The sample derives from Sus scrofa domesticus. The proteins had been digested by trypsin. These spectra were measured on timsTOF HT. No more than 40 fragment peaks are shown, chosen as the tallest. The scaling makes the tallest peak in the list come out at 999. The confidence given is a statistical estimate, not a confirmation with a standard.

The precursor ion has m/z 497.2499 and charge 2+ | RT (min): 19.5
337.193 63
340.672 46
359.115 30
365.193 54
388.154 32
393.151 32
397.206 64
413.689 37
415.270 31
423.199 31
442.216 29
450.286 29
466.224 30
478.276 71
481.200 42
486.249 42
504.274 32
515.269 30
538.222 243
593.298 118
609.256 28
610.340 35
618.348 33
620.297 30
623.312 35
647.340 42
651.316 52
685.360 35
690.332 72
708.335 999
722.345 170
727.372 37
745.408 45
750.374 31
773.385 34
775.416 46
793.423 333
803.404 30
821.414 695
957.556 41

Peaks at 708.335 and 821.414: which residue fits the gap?
The gap amounts to 113.079; the matching residue is leucine or isoleucine (L/I) at residue mass 113.084.

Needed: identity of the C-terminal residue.
Glycine, symbol G.

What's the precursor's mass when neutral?
992.485 Da, found by subtracting 1.00728 from the m/z and multiplying the difference by 2.

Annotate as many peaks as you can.
365.193: b4
423.199: internal GHLD
478.276: b5
481.200: internal HLDD
593.298: b6
708.335: b7
793.423: a8
803.404: b8-H2O
821.414: b8

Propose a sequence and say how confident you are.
{"AVGHLDDLPG": 0.98}

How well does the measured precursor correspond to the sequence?
Using the theoretical m/z of 497.2536, one obtains an error of -7.5 ppm.

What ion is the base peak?
Ion: b7. m/z: 708.335. Corresponds to the first 7 residues (AVGHLDD), charge 1+.